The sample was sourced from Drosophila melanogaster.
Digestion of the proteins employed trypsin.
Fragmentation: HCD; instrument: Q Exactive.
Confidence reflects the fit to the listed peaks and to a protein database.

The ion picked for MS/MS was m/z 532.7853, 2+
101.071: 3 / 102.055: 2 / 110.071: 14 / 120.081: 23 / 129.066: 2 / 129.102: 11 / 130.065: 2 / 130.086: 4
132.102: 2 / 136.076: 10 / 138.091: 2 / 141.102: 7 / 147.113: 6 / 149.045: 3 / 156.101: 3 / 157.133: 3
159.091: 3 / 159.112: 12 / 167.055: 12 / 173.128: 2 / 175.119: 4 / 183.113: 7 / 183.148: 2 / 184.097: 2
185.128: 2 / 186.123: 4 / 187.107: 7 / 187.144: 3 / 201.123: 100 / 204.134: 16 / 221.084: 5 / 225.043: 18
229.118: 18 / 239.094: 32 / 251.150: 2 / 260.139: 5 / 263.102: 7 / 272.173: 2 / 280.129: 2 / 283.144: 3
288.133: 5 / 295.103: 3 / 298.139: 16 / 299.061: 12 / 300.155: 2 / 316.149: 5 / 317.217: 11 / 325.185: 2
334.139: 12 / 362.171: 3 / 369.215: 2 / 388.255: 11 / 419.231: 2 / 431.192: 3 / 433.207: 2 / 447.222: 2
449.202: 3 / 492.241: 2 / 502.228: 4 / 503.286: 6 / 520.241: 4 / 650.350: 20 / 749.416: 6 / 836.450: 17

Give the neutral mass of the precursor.
Take the m/z, subtract 1.00728, multiply what remains by 2, and you get 1063.556 Da.

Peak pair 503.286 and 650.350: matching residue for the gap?
The gap equals 147.064 and corresponds to phenylalanine (F), which has a residue mass of 147.068.

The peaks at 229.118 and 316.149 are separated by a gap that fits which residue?
The gap is 87.031, which matches serine (S), residue mass 87.032.

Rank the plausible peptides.
DLSVFDALGK - 99%

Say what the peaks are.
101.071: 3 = ? / 102.055: 2 = ? / 110.071: 14 = ? / 120.081: 23 = imm. F / 129.066: 2 = ? / 129.102: 11 = y1-H2O+ / 130.065: 2 = ? / 130.086: 4 = y1-NH3+
132.102: 2 = ? / 136.076: 10 = ? / 138.091: 2 = ? / 141.102: 7 = ? / 147.113: 6 = y1+ / 149.045: 3 = ? / 156.101: 3 = ? / 157.133: 3 = int(AL-CO)
159.091: 3 = ? / 159.112: 12 = ? / 167.055: 12 = ? / 173.128: 2 = ? / 175.119: 4 = ? / 183.113: 7 = ? / 183.148: 2 = ? / 184.097: 2 = ?
185.128: 2 = int(AL) / 186.123: 4 = y2-H2O+ / 187.107: 7 = y2-NH3+ / 187.144: 3 = ? / 201.123: 100 = a2+ / 204.134: 16 = y2+ / 221.084: 5 = ? / 225.043: 18 = ?
229.118: 18 = b2+ / 239.094: 32 = ? / 251.150: 2 = ? / 260.139: 5 = ? / 263.102: 7 = int(FD) / 272.173: 2 = ? / 280.129: 2 = ? / 283.144: 3 = ?
288.133: 5 = ? / 295.103: 3 = ? / 298.139: 16 = b3-H2O+ / 299.061: 12 = ? / 300.155: 2 = int(DAL) / 316.149: 5 = b3+ / 317.217: 11 = y3+ / 325.185: 2 = ?
334.139: 12 = int(FDA) / 362.171: 3 = int(VFD) / 369.215: 2 = ? / 388.255: 11 = y4+ / 419.231: 2 = ? / 431.192: 3 = ? / 433.207: 2 = int(VFDA) / 447.222: 2 = int(FDAL)
449.202: 3 = int(SVFD) / 492.241: 2 = ? / 502.228: 4 = ? / 503.286: 6 = y5+ / 520.241: 4 = ? / 650.350: 20 = y6+ / 749.416: 6 = y7+ / 836.450: 17 = y8+

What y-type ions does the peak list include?
y1, y2, y3, y4, y5, y6, y7 and y8.

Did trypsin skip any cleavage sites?
There are none.